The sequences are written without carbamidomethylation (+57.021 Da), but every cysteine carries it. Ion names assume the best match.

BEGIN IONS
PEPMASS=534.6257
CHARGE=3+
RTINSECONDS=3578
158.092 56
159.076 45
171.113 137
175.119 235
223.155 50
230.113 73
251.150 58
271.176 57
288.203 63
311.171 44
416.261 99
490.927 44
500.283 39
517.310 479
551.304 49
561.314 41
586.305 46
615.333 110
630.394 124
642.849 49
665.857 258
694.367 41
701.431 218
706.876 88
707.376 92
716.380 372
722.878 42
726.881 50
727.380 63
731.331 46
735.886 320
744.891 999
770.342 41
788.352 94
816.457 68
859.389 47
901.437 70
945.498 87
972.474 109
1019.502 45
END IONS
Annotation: y1 +R 175.119 | y2 +L 288.203 | y3 +Q 416.261 | y4 +T 517.310 | y5 +I 630.394 | y6 +A 701.431 | y7 +D 816.457 | y8 +E 945.498 | y9^2 +R 551.304 | y10^2 +Q 615.333 | y11^2 +T 665.857 | y12^2 +T 716.380 | y13^2 +G 744.891 | b2 +LG 171.113 | b8 901.437 | b9 +A 972.474 | y1-17 158.092 | y2-17 271.176 | y4-17 500.283 | y12-18^2 707.376 | y13-18^2 735.886 | internal GT 159.076 | internal TQ 230.113
Candidates, best first:
#1 LGTTQREDAITQLR, confident, 99%
Modified residues: none; Chemical formula: C66H116N22O24; Monoisotopic mass: 1600.8533 Da; Precursor error: +1.2 ppm; Intensity explained: 82%; Backbone bonds with an ion: 13 of 13; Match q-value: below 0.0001; Precursor neutral mass: 1600.855 Da

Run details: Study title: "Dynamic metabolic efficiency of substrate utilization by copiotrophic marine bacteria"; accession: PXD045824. The study covers Alteromonas macleodii and Ruegeria pomeroyi DSS-3. Conditions of this sample: strain: DSS-3; material: cells; medium: glucose + acetate. Proteolytic enzyme: trypsin. The instrument used was Orbitrap Fusion.